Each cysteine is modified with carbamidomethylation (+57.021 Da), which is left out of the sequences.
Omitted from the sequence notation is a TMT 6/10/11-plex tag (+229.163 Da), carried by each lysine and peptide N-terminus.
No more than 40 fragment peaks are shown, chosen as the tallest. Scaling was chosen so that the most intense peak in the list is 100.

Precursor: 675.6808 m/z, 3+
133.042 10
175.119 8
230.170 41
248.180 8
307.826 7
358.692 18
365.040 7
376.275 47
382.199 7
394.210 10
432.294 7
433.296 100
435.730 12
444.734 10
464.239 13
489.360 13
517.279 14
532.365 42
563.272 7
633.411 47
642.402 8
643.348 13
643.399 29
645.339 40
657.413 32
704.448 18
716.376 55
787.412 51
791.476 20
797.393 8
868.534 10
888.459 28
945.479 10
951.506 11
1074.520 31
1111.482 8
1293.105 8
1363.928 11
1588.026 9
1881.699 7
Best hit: ESAQAATGECSATVGK (confidence 99%)
Formula: C77[13C]8H143N21[15N]2O31S | Calculated mass: 2024.0250 Da | Share of listed intensity explained: 68% | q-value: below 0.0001 | Protein match: Cystatin kininogen-type domain-containing protein (KNG1, A0ABI7ZEX4) | Position in protein: 98-113 | Species: Felis catus | Observed mass: 2024.021 Da | Residues the ladder does not order: E1-A3
Peak assignments: 376.275 y1, 433.296 y2, 532.365 y3, 633.411 y4, 704.448 y5, 791.476 y6, 951.506 y7, 517.279 b3, 645.339 b4, 716.376 b5, 787.412 b6, 888.459 b7, 945.479 b8, 1074.520 b9, 133.042 C(cam) immonium, 230.170 intact tag

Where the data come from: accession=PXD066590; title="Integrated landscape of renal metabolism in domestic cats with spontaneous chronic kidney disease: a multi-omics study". Sample species: Felis catus. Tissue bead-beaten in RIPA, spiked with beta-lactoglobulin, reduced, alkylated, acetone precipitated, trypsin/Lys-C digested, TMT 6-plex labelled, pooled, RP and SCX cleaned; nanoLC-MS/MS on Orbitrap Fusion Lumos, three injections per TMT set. The peptides result from digestion with trypsin. The measurements were made on Orbitrap Fusion Lumos.